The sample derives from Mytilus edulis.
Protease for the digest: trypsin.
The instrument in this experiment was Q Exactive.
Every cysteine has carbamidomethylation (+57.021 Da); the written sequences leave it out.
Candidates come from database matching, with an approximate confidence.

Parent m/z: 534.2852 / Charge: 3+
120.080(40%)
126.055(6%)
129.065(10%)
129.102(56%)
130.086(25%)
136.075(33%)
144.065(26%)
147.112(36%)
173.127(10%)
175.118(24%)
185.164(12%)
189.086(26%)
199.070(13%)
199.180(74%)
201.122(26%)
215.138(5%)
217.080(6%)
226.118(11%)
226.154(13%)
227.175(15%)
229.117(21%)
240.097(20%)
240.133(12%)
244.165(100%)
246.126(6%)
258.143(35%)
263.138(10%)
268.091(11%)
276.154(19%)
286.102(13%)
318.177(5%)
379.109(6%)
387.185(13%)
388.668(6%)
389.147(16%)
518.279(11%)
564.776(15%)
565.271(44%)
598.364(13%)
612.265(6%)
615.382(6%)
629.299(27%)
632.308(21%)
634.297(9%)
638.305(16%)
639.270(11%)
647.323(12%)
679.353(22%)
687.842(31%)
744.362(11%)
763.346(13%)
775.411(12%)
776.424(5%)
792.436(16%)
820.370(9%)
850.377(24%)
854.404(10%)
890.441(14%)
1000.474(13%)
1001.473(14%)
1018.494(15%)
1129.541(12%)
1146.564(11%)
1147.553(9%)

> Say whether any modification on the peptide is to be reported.
No, none.

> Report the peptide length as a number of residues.
13 amino acid residues.

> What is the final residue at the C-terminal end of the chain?
It is lysine (K).

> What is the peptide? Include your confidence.
LIVEQQDKELEEK
Confidence: very high, 99%

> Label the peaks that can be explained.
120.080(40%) [?]
126.055(6%) [?]
129.065(10%) [?]
129.102(56%) [y1-H2O]
130.086(25%) [y1-NH3]
136.075(33%) [?]
144.065(26%) [?]
147.112(36%) [y1]
173.127(10%) [?]
175.118(24%) [?]
185.164(12%) [?]
189.086(26%) [?]
199.070(13%) [?]
199.180(74%) [a2]
201.122(26%) [?]
215.138(5%) [?]
217.080(6%) [?]
226.118(11%) [?]
226.154(13%) [?]
227.175(15%) [b2]
229.117(21%) [?]
240.097(20%) [?]
240.133(12%) [?]
244.165(100%) [?]
246.126(6%) [?]
258.143(35%) [y2-H2O]
263.138(10%) [?]
268.091(11%) [?]
276.154(19%) [y2]
286.102(13%) [?]
318.177(5%) [?]
379.109(6%) [?]
387.185(13%) [y3-H2O]
388.668(6%) [?]
389.147(16%) [?]
518.279(11%) [y4]
564.776(15%) [y9-H2O^2+]
565.271(44%) [y9-NH3^2+]
598.364(13%) [?]
612.265(6%) [?]
615.382(6%) [?]
629.299(27%) [y10-H2O^2+]
632.308(21%) [?]
634.297(9%) [?]
638.305(16%) [y10^2+]
639.270(11%) [?]
647.323(12%) [y5]
679.353(22%) [?]
687.842(31%) [y11^2+]
744.362(11%) [?]
763.346(13%) [?]
775.411(12%) [y6]
776.424(5%) [?]
792.436(16%) [?]
820.370(9%) [?]
850.377(24%) [?]
854.404(10%) [?]
890.441(14%) [y7]
1000.474(13%) [?]
1001.473(14%) [y8-NH3]
1018.494(15%) [y8]
1129.541(12%) [y9-NH3]
1146.564(11%) [y9]
1147.553(9%) [?]

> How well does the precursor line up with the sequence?
The calculated m/z comes out at 534.2858, for an error of -1.1 ppm.

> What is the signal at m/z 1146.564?
m/z 1146.564: y9, the last 9 residues (QQDKELEEK), charge 1+.

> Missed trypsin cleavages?
missed=1; after K8.

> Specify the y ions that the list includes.
y1, y2, y4, y5, y6, y7, y8, y9, y10 and y11.